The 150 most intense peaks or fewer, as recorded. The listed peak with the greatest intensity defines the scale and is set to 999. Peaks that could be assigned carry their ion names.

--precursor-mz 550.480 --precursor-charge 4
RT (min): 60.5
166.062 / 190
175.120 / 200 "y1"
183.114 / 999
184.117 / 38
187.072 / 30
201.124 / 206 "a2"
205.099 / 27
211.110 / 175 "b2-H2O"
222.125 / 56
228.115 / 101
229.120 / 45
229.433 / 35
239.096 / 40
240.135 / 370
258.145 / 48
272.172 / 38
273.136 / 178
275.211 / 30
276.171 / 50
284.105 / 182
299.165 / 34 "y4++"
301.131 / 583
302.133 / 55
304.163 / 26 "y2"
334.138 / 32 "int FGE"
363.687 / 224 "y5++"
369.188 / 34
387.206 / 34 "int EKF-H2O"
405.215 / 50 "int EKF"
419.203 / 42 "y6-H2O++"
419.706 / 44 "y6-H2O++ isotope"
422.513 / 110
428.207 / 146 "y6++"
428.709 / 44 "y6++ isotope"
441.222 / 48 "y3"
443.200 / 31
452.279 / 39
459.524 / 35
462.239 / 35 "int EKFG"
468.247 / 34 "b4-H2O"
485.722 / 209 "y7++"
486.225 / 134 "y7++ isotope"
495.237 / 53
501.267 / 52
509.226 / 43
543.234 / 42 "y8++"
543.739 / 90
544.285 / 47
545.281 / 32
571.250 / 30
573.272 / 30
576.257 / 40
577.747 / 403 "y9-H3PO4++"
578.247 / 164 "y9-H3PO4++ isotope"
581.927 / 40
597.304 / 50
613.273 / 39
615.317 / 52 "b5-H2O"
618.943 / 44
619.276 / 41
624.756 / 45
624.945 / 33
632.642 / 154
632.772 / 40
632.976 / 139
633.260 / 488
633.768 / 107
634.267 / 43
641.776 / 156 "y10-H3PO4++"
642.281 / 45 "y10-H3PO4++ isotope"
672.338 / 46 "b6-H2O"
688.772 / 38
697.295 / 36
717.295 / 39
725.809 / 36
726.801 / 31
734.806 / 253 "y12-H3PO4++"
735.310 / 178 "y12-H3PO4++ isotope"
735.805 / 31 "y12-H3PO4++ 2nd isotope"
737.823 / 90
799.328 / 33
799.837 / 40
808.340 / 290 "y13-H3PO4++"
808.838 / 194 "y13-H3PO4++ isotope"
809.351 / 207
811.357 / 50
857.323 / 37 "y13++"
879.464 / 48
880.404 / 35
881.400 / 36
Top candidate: EVEKFGEQS[Phospho]DDEERHER
Certainty: very strong
Formula: C86H132N27O39P; Share of listed intensity explained: 39%; Bond coverage: 9 of 16; Protein's organism: Caenorhabditis elegans

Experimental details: The sample comes from Caenorhabditis elegans. Conditions of this sample: material: whole animals, neuronal proteins labelled by TurboID; genotype: pan-neuronal pkc-1(A160E) gain of function; pan-neuronal TurboID; time: young adult; extract: streptavidin-enriched proteins, phosphopeptides. Cleaved with trypsin. Data were collected with HCD fragmentation on Q Exactive HF.